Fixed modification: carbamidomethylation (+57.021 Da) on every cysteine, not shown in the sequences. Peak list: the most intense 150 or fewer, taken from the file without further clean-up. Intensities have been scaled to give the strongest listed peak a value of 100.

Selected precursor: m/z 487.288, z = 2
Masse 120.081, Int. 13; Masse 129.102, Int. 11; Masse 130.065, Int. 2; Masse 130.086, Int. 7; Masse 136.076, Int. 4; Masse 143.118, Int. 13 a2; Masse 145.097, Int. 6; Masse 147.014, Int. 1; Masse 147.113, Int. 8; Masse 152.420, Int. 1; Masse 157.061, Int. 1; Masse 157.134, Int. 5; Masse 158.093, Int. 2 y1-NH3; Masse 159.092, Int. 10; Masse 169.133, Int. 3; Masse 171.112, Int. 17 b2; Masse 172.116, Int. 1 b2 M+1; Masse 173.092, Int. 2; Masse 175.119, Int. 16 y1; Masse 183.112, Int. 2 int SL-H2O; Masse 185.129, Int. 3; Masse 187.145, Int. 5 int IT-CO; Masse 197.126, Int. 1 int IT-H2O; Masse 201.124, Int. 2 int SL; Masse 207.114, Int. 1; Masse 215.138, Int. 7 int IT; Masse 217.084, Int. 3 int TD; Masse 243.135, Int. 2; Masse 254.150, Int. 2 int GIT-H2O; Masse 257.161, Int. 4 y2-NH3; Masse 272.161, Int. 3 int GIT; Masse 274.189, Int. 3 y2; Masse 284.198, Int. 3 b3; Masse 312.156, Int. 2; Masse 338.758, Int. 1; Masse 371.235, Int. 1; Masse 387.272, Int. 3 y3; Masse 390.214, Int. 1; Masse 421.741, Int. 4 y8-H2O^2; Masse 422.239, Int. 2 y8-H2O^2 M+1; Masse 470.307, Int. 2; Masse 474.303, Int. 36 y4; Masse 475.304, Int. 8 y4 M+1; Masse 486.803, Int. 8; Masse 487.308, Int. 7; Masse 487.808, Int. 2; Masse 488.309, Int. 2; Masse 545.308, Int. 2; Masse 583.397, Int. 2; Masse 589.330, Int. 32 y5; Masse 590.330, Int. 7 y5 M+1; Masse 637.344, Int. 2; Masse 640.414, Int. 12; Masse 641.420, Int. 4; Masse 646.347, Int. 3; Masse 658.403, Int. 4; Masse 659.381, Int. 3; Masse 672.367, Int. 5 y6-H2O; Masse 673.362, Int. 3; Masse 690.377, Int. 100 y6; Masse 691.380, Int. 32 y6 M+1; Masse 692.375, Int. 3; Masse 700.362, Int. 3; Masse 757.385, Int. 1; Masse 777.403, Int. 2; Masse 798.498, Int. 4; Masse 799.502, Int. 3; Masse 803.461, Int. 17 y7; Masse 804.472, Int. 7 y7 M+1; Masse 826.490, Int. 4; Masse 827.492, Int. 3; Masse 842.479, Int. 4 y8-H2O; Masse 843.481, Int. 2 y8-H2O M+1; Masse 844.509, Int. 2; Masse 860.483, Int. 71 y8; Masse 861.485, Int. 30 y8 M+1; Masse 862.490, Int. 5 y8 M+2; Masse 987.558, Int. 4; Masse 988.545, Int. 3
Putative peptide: LGITDSLVR (confidence 99%)
Elemental formula: C42H76N12O14
Calculated mass: 972.5604 Da
Bond coverage: 8 of 8
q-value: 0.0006
Neutral mass: 972.561 Da

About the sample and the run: Proteolysis was carried out with trypsin. Spectra from Q Exactive HF.